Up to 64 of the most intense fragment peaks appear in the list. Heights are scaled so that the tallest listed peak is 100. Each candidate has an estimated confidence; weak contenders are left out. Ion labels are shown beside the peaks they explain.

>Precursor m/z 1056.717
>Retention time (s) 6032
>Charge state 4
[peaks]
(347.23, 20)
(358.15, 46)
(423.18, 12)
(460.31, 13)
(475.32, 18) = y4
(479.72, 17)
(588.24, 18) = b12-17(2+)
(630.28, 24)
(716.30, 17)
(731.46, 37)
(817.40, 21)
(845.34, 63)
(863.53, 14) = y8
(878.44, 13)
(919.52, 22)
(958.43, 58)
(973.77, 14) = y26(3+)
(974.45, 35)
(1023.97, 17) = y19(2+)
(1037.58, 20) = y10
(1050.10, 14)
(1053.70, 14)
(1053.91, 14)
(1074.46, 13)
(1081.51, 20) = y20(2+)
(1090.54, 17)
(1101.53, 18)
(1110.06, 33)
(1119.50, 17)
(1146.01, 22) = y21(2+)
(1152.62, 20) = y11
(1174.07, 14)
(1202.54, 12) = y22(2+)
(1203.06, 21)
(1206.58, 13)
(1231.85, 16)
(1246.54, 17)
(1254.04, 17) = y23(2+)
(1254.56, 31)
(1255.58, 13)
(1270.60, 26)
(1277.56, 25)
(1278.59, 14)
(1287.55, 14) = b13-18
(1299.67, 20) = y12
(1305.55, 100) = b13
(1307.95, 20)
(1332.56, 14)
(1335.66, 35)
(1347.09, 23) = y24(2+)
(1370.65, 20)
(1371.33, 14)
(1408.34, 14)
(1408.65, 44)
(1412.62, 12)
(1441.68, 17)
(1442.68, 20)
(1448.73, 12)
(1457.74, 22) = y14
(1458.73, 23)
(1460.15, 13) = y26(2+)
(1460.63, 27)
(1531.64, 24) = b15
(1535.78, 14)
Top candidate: SGSGSIDDDRDSLPEWCLEDAEEEMGTFDSSGAFLSLKK
Probability correct: 0.90
Other possibilities: n/a
Calculated mass: 4222.8471 Da
Bond coverage: 13 of 38
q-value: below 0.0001
Protein: GRB10-interacting GYF protein 2 (GIGYF2, Q6Y7W6)
Protein positions: 273-311
Measured neutral mass: 4222.839 Da

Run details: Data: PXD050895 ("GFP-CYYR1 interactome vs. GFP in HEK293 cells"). Sample source (organism): Homo sapiens. Experimental condition: strain: HEK293; material: cell lysate; extract: GFP-Trap affinity pull-down. The digestion used trypsin. Tandem mass spectra were obtained on Q Exactive HF-X by means of HCD fragmentation.